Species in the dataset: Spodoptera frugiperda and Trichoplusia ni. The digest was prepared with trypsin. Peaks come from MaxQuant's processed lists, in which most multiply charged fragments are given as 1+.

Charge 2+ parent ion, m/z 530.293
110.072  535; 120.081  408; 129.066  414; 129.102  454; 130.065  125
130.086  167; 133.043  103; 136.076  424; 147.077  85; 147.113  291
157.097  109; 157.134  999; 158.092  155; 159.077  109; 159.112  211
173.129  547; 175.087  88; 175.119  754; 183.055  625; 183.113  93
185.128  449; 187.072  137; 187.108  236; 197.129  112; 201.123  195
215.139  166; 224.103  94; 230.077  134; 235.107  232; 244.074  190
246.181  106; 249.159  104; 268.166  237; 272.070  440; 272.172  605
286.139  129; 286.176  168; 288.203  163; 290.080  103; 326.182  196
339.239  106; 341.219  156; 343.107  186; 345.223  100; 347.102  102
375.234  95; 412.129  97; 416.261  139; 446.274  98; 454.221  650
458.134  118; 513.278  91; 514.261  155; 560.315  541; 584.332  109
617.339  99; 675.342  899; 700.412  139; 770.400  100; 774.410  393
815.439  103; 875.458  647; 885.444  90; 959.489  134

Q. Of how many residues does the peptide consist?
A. Residue count: 10.

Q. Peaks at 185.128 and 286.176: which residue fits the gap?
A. Subtraction gives 101.048, which matches the residue mass of threonine (T) (101.048).

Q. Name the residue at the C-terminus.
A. Arginine (R).

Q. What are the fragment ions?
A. 157.13 is a2 | 158.09 is y1-NH3 | 175.12 is y1 | 185.13 is b2 | 268.17 is b3-H2O | 286.18 is b3 | 288.20 is y2 | 375.23 is y3 | 446.27 is y4 | 560.32 is y5 | 675.34 is y6 | 774.41 is y7 | 875.46 is y8

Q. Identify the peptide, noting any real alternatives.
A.
1. ALTVDNASLR (confident, 99%)

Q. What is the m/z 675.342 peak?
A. You are looking at y6 at m/z 675.342, which corresponds to the last 6 residues (DNASLR), charge 1+.

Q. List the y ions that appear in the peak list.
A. y1, y2, y3, y4, y5, y6, y7 and y8.